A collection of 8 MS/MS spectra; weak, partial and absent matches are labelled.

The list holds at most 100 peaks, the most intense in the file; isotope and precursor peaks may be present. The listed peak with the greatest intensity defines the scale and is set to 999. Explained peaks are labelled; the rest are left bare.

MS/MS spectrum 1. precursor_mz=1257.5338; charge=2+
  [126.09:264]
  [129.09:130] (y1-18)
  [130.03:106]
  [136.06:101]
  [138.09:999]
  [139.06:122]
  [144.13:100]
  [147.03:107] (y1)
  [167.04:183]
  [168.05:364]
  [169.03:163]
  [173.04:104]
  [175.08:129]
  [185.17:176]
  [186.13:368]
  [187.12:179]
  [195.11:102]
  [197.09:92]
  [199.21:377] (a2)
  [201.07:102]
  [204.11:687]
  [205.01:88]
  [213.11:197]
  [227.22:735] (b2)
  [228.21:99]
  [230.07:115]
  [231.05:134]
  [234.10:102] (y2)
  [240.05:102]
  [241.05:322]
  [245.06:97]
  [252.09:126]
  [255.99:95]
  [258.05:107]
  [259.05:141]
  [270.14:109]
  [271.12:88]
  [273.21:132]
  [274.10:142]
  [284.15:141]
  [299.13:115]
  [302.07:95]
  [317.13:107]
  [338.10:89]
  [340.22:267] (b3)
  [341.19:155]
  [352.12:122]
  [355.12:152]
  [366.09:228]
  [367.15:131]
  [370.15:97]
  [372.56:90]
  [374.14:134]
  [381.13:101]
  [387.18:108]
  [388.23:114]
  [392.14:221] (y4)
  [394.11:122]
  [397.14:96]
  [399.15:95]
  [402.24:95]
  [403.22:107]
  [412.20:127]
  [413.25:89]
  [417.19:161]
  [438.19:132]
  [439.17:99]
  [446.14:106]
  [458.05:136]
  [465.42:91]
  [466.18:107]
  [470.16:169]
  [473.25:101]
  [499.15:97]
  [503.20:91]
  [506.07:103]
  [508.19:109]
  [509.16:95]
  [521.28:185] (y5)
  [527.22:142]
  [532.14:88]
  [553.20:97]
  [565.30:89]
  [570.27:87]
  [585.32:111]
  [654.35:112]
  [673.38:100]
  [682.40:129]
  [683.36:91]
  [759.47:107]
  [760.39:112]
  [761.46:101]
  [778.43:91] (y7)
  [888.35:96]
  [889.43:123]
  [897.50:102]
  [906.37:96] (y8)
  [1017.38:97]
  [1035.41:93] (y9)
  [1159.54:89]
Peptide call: ILLVDS(ph)PGMGDGEDEQQEEGTSK (confidence 0.99)
Theoretical neutral mass: 2513.0517 Da; Neutral mass: 2513.053 Da

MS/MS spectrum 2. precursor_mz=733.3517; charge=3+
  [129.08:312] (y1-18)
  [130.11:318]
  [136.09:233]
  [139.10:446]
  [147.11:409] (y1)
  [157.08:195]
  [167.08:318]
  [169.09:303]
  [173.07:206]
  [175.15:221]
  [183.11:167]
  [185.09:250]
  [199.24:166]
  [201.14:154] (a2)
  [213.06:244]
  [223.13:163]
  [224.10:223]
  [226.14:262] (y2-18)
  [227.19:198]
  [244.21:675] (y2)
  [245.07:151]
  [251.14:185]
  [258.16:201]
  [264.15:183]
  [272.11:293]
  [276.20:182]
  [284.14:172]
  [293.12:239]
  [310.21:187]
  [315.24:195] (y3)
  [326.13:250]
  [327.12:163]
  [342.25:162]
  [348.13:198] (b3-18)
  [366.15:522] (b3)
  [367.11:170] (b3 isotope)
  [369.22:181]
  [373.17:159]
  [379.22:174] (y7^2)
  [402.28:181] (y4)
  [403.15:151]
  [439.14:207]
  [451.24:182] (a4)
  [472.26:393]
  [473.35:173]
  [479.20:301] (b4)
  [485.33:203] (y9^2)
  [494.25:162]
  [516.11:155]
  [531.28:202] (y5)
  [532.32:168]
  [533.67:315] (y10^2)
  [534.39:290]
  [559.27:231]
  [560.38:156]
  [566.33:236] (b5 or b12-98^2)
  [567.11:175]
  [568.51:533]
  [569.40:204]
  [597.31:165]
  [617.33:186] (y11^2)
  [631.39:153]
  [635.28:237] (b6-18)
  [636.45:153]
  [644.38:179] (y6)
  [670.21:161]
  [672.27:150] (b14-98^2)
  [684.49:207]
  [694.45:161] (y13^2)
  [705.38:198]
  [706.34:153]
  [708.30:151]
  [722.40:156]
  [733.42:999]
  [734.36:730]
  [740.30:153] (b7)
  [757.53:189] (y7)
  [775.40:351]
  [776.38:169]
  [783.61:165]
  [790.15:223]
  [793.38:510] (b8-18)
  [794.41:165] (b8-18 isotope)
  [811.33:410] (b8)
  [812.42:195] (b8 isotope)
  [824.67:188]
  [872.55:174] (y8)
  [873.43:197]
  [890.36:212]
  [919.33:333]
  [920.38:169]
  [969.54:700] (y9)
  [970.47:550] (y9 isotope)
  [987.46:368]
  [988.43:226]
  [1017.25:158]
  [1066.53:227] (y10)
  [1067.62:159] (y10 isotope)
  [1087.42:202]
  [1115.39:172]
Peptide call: LDHLSSSAPGS(ph)PPDLLESAPK (confidence 0.95)
Theoretical neutral mass: 2197.0304 Da; Neutral mass: 2197.033 Da

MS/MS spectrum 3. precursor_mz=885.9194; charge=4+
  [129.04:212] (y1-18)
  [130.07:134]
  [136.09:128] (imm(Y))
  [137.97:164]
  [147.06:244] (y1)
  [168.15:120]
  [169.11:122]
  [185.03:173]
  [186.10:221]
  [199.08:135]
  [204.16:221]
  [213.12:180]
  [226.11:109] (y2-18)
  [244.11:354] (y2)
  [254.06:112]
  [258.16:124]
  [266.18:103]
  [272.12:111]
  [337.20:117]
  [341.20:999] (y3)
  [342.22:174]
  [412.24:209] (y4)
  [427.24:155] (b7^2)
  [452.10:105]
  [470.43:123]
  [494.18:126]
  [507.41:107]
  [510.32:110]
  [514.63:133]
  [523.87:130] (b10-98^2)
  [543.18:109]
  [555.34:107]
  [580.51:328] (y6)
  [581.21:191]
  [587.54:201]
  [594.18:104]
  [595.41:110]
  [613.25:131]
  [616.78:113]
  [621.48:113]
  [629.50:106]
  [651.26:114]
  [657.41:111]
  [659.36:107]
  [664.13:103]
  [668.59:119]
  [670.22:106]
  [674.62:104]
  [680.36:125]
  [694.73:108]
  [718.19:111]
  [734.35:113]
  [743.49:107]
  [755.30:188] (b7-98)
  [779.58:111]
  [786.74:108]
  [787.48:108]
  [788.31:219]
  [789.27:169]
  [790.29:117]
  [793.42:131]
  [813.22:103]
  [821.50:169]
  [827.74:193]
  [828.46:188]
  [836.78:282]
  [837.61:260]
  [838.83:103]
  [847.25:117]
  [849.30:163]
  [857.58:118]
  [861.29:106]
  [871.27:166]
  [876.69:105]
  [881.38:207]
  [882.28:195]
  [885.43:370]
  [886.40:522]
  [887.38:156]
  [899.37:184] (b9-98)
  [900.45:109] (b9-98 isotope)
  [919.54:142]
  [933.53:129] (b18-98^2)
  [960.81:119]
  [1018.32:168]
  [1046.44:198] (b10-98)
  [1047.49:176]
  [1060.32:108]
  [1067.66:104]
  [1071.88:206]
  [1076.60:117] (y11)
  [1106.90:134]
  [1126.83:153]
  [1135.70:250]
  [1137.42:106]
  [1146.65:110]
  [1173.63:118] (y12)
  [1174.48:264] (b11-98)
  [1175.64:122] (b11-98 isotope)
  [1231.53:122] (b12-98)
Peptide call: GS(ph)IDREDGSFQGPTGNQHIYQPVGKPDPAAPPK (confidence 0.65); alternatively GSIDREDGS(ph)FQGPTGNQHIYQPVGKPDPAAPPK (confidence 0.25); alternatively GSIDREDGSFQGPT(ph)GNQHIYQPVGKPDPAAPPK (confidence 0.05)
The peaks do not settle the modification site.
Neutral mass: 3539.648 Da

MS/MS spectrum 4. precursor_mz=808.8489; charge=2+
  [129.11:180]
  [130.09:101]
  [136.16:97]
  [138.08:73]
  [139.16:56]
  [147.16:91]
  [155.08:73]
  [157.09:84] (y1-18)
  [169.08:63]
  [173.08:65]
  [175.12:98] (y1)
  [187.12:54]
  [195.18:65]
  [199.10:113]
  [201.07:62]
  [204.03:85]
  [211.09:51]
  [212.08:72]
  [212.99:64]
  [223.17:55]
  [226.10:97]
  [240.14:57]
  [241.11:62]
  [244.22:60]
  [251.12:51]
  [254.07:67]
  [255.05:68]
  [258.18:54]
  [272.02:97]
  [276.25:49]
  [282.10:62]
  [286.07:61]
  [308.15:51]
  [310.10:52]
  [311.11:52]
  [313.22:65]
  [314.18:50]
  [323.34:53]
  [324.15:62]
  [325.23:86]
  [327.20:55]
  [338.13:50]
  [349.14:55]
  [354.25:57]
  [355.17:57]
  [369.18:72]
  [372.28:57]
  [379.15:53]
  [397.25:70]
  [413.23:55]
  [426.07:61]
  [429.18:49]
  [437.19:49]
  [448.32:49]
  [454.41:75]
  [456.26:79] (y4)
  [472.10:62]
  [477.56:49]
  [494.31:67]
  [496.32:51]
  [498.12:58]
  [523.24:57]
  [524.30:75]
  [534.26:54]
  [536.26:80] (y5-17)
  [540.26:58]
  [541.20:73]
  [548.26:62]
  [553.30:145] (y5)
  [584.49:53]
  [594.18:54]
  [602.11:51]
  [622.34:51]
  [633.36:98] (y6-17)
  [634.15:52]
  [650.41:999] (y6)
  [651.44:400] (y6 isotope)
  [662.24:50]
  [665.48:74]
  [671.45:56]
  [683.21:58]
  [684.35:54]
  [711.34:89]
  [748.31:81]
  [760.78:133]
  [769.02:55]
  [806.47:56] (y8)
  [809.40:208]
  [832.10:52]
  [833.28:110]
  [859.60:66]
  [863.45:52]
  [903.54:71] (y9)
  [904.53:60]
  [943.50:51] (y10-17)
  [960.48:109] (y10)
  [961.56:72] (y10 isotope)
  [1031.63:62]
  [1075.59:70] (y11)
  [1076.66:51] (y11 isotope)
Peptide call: GSS(ph)TEDGPGVPPPSPR (confidence 0.40); alternatively GSST(ph)EDGPGVPPPSPR (confidence 0.35); alternatively GS(ph)STEDGPGVPPPSPR (confidence 0.25)
The peaks do not settle the modification site.
Neutral mass: 1615.683 Da

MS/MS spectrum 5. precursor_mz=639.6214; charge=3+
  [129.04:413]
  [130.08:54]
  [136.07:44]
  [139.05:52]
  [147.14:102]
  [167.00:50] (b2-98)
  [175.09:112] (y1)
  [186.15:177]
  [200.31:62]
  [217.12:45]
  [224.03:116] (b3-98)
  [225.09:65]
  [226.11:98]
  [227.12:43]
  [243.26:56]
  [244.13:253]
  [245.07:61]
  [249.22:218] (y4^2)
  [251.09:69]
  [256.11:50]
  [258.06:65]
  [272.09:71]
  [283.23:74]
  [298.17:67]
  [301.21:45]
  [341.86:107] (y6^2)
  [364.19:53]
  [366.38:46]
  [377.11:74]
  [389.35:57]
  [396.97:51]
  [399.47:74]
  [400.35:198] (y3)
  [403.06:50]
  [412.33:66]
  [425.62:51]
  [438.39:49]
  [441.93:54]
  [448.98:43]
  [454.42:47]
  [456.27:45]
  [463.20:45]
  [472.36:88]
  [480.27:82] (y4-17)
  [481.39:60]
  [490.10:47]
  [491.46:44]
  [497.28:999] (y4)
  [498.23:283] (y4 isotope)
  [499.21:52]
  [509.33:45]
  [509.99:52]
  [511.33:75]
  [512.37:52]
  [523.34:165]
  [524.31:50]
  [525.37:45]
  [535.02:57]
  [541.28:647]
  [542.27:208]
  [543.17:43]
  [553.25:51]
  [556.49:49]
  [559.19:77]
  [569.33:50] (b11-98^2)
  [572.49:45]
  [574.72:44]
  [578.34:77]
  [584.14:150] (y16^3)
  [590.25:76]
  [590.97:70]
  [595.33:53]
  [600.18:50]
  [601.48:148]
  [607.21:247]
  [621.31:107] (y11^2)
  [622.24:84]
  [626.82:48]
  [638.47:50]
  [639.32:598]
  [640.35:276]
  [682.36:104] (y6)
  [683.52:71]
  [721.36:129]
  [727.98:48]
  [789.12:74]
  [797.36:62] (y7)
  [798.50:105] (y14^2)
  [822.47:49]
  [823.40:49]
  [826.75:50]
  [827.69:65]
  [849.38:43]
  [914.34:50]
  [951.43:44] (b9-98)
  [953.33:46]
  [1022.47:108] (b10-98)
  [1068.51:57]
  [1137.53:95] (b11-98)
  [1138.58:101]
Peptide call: S(ph)PGTRPEDEADGKPPQR (confidence 0.98)
Theoretical neutral mass: 1915.8425 Da; Neutral mass: 1915.842 Da

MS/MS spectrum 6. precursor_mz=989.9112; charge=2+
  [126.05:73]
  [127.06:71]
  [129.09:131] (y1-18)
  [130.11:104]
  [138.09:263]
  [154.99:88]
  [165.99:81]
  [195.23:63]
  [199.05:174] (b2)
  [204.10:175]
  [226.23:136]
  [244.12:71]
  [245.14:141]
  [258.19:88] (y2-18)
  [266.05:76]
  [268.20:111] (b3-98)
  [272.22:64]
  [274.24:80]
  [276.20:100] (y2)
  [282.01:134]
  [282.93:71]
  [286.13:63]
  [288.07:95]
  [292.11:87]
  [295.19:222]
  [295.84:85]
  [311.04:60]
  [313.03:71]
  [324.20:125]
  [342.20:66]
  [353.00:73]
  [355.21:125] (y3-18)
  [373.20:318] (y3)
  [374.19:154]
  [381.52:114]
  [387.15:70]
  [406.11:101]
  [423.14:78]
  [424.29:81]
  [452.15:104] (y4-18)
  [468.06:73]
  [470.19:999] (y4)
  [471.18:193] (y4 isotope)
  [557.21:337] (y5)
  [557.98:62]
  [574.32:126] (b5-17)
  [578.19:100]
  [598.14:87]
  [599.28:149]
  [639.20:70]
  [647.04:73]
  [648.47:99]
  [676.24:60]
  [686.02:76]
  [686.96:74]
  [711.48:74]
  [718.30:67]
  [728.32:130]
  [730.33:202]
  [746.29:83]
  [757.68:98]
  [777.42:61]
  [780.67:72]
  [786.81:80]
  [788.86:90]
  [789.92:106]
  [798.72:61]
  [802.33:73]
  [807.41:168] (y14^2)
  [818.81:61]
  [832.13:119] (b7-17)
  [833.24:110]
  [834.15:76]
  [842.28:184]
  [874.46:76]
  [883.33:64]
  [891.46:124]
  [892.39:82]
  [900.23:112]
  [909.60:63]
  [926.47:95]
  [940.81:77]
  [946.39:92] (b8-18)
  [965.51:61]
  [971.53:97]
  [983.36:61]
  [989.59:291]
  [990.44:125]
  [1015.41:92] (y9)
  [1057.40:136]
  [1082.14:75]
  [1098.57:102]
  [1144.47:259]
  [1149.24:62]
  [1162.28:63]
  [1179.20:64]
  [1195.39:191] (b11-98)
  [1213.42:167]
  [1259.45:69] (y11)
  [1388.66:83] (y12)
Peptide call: TPS(ph)PKEEDEEAESPPEK (confidence 0.95)
Theoretical neutral mass: 1977.8092 Da; Neutral mass: 1977.808 Da

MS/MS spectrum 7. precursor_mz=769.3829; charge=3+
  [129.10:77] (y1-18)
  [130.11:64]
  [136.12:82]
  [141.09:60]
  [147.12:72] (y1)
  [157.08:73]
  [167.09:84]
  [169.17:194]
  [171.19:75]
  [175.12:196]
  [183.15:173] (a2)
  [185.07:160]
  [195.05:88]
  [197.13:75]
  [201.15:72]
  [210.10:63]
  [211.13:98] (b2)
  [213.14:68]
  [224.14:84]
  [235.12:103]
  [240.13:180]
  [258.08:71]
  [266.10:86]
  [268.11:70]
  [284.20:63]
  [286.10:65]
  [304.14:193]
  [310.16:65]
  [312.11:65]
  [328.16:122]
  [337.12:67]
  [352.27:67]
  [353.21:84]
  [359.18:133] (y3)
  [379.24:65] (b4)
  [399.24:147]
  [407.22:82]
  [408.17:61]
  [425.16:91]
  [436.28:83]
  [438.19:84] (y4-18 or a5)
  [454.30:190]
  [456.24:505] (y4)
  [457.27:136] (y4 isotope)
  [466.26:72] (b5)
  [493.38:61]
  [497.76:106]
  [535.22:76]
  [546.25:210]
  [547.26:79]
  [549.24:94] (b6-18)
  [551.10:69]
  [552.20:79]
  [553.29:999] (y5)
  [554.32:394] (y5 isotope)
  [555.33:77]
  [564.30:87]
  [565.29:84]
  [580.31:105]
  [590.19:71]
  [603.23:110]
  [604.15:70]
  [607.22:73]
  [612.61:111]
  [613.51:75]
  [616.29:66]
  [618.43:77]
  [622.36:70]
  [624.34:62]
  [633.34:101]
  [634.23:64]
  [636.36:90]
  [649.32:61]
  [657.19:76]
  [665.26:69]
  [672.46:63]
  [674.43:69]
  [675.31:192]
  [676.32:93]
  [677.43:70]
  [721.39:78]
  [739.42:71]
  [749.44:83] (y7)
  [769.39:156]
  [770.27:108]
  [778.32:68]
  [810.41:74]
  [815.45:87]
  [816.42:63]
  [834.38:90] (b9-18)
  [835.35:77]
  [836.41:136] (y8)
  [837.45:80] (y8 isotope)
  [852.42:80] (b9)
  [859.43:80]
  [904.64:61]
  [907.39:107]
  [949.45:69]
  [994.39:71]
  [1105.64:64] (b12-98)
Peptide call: LPPASTPTSPSS(ph)PGLSPVPPPDK (confidence 0.60); alternatively LPPASTPTSPS(ph)SPGLSPVPPPDK (confidence 0.20); alternatively LPPASTPTS(ph)PSSPGLSPVPPPDK (confidence 0.10)
The peaks do not settle the modification site.
Neutral mass: 2305.127 Da

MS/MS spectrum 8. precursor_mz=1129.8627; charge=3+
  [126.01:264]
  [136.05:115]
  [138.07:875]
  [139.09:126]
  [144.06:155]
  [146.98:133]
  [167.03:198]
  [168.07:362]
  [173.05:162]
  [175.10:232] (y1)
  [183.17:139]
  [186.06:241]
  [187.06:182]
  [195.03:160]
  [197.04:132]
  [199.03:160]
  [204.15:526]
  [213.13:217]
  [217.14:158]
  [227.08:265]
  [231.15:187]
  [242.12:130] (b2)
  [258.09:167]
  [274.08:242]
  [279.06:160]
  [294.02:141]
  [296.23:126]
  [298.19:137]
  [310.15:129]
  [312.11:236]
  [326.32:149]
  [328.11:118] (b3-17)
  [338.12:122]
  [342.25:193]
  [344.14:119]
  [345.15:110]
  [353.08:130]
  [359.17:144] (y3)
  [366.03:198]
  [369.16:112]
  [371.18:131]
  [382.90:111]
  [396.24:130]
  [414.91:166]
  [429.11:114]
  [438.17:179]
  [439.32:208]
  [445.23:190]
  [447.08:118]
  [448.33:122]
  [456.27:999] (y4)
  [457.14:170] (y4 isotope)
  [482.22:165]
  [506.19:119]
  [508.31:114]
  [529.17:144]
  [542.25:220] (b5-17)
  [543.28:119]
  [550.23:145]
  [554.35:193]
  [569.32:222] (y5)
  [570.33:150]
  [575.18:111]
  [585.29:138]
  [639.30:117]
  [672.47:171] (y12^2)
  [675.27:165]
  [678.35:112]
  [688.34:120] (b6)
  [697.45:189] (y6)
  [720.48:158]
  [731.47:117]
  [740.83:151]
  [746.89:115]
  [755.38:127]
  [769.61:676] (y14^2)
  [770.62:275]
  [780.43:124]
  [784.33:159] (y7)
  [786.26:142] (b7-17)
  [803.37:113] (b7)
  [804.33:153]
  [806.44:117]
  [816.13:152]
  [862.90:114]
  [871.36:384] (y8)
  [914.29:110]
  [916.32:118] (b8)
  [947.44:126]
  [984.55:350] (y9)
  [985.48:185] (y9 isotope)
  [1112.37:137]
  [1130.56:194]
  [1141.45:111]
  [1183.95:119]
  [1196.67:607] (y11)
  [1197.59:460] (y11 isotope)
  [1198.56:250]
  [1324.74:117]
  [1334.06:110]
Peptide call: LQCDVEDIITPEPETS(ph)PPFPDLSSQLPPSR (confidence 0.45); alternatively LQCDVEDIIT(ph)PEPETSPPFPDLSSQLPPSR (confidence 0.40); alternatively LQCDVEDIITPEPET(ph)SPPFPDLSSQLPPSR (confidence 0.10)
The peaks do not settle the modification site.
Neutral mass: 3386.566 Da

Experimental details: Sample: Mus musculus. For these measurements the instrument was Orbitrap Fusion Lumos. MS2 resolution: low (0.5 m/z tolerance).